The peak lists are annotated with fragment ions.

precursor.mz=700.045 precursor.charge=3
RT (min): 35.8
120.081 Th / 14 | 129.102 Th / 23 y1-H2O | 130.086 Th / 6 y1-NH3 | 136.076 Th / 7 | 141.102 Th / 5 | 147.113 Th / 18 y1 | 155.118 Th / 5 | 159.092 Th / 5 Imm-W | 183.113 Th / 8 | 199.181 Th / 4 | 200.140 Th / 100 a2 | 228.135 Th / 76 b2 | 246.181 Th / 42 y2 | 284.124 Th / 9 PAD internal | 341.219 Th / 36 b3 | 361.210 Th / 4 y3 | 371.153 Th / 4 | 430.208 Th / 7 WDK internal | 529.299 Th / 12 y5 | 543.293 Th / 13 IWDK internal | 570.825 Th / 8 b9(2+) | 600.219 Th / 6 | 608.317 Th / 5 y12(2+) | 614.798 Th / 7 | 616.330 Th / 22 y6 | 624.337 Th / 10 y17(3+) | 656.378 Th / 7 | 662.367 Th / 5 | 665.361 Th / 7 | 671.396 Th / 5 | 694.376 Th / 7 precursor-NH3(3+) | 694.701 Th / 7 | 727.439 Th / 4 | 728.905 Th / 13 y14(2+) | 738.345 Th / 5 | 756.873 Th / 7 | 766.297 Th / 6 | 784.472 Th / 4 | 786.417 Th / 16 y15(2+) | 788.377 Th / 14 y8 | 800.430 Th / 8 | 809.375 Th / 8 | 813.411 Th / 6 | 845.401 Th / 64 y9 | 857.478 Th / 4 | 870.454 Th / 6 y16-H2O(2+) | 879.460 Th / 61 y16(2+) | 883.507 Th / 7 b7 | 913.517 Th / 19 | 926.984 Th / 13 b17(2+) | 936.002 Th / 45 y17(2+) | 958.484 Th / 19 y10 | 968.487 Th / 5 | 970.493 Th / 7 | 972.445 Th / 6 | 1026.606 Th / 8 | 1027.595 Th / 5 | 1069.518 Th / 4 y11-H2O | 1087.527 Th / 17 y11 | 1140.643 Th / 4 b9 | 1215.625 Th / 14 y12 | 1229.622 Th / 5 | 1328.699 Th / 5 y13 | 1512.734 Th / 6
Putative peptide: NLIWDKIKEIGGDSPADVK
Probability: 99%
Molecular formula: C94H152N24O30; Theoretical neutral mass: 2097.1106 Da; Matched intensity: 78%; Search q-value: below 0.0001; Protein match: Peptidoglycan-binding lysin domain protein (Celly_0179, F0RGI9); Protein positions: 44-62; Measured neutral mass: 2097.113 Da

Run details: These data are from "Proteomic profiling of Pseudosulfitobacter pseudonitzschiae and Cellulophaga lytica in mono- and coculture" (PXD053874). The study's record names Cellulophaga lytica and Pseudosulfitobacter pseudonitzschiae. The protease used was trypsin. Spectra were acquired by HCD fragmentation; the instrument was Orbitrap Exploris 480.